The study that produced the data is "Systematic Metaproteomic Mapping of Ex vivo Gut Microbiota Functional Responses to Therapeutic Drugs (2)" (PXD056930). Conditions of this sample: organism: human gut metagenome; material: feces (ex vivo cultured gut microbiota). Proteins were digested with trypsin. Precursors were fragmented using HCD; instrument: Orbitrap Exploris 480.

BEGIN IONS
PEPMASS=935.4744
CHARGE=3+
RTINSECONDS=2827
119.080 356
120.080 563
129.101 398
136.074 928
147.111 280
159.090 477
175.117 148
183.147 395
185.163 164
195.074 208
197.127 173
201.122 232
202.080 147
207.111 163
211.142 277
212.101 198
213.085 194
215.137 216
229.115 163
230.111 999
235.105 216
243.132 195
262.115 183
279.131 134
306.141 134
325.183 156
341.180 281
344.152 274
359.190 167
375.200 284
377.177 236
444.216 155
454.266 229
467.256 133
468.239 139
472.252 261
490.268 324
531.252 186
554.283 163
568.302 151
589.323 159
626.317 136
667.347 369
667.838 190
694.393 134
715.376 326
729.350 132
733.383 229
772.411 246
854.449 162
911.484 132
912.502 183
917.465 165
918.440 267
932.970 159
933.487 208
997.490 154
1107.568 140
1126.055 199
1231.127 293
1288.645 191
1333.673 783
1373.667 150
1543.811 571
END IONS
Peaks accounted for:
mz,ion
147.111,y1
694.393,y5
1107.568,y9
1333.673,y11
667.347,y11++
1543.811,y13
772.411,y13++
932.970,y16++
997.490,y17++
1126.055,y19++
1231.127,y21++
230.111,b2
344.152,b3
554.283,b5
129.101,y1-H2O
715.376,y12-NH3++
212.101,b2-H2O
213.085,b2-NH3
183.147,PI-CO internal
211.142,PI internal
215.137,IE-CO internal
243.132,IE internal
325.183,NPI internal
468.239,PIEQ internal
120.080,immonium F
136.074,immonium Y
Best candidate: TQNPIEQEGTYPLPEAQVDRFMLK
How sure: fairly high
Other contenders: n/a
Mods: none; Monoisotopic mass: 2803.3851 Da; Matched intensity: 53%; Cleavages seen: 10 of 23; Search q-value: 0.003; Observed mass: 2803.401 Da